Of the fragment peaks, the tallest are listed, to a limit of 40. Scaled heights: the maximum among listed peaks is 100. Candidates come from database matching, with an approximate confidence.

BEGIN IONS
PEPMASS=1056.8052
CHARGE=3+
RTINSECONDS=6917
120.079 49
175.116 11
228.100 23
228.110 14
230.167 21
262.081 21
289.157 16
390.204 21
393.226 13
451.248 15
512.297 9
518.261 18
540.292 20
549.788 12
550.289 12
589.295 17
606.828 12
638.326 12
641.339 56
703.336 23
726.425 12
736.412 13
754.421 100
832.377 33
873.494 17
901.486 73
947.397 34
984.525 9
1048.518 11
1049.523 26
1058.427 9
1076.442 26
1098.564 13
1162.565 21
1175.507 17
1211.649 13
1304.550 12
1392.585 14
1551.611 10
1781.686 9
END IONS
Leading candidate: (tmt)-YFTLFM(ox)NLLNDC(cam)SEVEDENAQTGGR (0.99)
Modified residues: a TMT 6/10/11-plex tag on the N-terminus, oxidation on M6 and carbamidomethylation on C12; Molecular formula: C132[13C]4H207N34[15N]O48S2; Precursor mass error: -13.9 ppm; Intensity explained: 83%; Bonds covered: 19 of 24; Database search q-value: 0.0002; Source protein: Neurofibromin (Nf1, Q04690); Organism: Mus musculus; Stretches of unproven order: L8-D11, C12-S13
Matched peaks: imm(F) 120.079, y1 175.116, tag ion 230.167, int M(ox)N 262.081, y3 289.157, y4 390.204, b1 393.226, a2 512.297, y5 518.261, b2 540.292, y6 589.295, b3 641.339, y7 703.336, a4 726.425, b4-H2O 736.412, b4 754.421, y8 832.377, a5 873.494, b5 901.486, y9 947.397, b6-CH4SO 984.525, b6 1048.518, y10-H2O 1058.427, y10 1076.442, b7-CH4SO 1098.564, b7 1162.565, y11 1175.507, b8-CH4SO 1211.649, y12 1304.550, y14 1551.611

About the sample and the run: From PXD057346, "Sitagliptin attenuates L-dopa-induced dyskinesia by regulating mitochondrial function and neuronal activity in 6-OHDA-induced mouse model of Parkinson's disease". The sample derives from Mus musculus. Experimental condition: run type: fraction series; material: striatum; mixed conditions: vehicle + L-dopa and sitagliptin + L-dopa; fraction: fraction 11. Digestion was done with trypsin. Fragment spectra were generated by HCD and measured on Orbitrap Exploris 240.